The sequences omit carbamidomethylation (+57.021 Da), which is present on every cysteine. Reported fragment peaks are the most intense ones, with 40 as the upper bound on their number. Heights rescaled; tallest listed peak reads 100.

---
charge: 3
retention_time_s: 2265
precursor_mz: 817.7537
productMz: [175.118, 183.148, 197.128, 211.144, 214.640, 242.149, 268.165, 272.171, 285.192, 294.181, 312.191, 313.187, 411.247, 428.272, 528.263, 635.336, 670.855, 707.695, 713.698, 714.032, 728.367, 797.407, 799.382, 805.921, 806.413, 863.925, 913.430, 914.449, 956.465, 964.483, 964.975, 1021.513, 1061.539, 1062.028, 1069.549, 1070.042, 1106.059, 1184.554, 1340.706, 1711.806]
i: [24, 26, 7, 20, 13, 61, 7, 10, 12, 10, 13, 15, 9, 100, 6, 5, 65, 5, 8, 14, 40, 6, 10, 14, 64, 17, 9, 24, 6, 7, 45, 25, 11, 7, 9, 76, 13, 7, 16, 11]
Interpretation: AGIAPLTTDGVN(+0.98)ASAGGVQINDPRR - 99%
PTMs: deamidation on N12; Mass error: -4.9 ppm; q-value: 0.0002; Order not fixed by the main ion series: A1-I3, G10-V11, S14-D22, P23-R24
Ions assigned: 175.12 = y1, 183.15 = int. PL-CO, 211.14 = int. PL, 214.64 = y3++, 242.15 = b3, 285.19 = a4, 294.18 = int. PLT-H2O, 312.19 = int. PLT, 313.19 = b4, 411.25 = y3-NH3, 428.27 = y3, 528.26 = int. PLTTD, 635.34 = y12++, 670.86 = y13++, 728.37 = y14++, 797.41 = y16-H2O++, 806.41 = y16++, 863.93 = y17++, 914.45 = y18++, 956.47 = y19-NH3++, 964.98 = y19++, 1021.51 = y20++, 1070.04 = y21++, 1340.71 = y13

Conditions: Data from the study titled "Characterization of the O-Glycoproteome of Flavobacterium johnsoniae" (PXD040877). In terms of species, the sample is from Flavobacterium johnsoniae UW101. Sample conditions: strain: UW101; extract: SDS-PAGE gel bands, trypsin digest. Cleavage enzyme: trypsin. Acquisition instrument: Orbitrap Fusion Lumos.